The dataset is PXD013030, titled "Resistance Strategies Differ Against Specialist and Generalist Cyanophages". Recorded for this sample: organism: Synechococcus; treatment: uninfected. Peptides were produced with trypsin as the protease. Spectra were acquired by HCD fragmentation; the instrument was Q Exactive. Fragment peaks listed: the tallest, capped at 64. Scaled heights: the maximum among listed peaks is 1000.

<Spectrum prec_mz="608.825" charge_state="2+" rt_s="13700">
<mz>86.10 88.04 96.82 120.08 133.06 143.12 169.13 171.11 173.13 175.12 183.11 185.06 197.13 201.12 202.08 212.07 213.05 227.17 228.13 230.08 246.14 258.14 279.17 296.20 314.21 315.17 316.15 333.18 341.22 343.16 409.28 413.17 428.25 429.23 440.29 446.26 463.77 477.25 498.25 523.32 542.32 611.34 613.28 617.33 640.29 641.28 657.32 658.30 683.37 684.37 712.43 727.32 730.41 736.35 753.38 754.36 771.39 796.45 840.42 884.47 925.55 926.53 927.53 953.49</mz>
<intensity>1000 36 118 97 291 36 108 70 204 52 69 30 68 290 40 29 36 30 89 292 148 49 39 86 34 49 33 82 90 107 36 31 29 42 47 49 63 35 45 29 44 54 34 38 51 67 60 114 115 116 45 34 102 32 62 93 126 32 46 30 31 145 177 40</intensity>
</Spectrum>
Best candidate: DNLSN[Deamidated]LLLSLGG (0.75)
Observed mass: 1215.635 Da
Ions assigned: imm. L/I (86.10) | a1 (88.04) | y2 (133.06) | internal LG-CO (143.12) | internal LG (171.11) | internal LS-CO (173.13) | internal LS-H2O (183.11) | internal LS (201.12) | a2 (202.08) | b2-H2O (212.07) | b2-NH3 (213.05) | internal LL (227.17) | y3-H2O (228.13) | b2 (230.08) | y3 (246.14) | internal SLG (258.14) | internal LLS-H2O (296.20) | internal LLS (314.21) | a3 (315.17) | internal LSN[Deamidated] (316.15) | y4 (333.18) | b3 (343.16) | b4-NH3 (413.17) | y5-H2O (428.25) | internal LSN[Deamidated]L (429.23) | y5 (446.26) | b6-H2O (640.29) | b6-NH3 (641.28) | b6 (658.30) | b7-H2O (753.38) | b7-NH3 (754.36) | b7 (771.39) | b8 (884.47) | b9-H2O (953.49)